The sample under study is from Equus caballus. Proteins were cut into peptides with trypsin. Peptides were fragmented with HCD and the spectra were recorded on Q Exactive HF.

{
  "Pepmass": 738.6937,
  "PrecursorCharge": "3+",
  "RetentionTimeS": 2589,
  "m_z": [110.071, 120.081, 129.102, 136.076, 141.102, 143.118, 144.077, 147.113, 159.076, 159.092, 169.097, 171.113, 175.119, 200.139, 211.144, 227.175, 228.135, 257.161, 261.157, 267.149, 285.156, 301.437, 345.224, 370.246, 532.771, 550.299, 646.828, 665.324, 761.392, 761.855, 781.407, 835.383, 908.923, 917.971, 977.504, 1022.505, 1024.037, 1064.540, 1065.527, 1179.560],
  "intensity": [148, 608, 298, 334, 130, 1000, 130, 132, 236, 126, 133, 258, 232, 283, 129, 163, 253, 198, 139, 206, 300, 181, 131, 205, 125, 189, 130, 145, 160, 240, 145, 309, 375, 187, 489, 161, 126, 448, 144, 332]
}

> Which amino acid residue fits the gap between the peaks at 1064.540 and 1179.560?
Measured gap 115.020 versus residue mass 115.027: a match to aspartate (D).

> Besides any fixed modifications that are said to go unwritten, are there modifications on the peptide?
No modifications to list.

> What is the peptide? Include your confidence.
GIGGIFFDDLDSPSKDEVFR
How sure: 0.99
Other candidates: none close

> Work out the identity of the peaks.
{"y1": 175.119, "y4": 550.299, "y5": 665.324, "y8": 977.504, "y9": 1064.540, "y9(2+)": 532.771, "y10": 1179.560, "y11(2+)": 646.828, "y13(2+)": 761.855, "y14(2+)": 835.383, "y15(2+)": 908.923, "b2": 171.113, "b3": 228.135, "b4": 285.156, "b4-H2O": 267.149, "a2": 143.118, "a3": 200.139, "a4": 257.161, "int(IF)": 261.157, "immonium F": 120.081}

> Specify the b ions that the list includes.
b2, b3 and b4.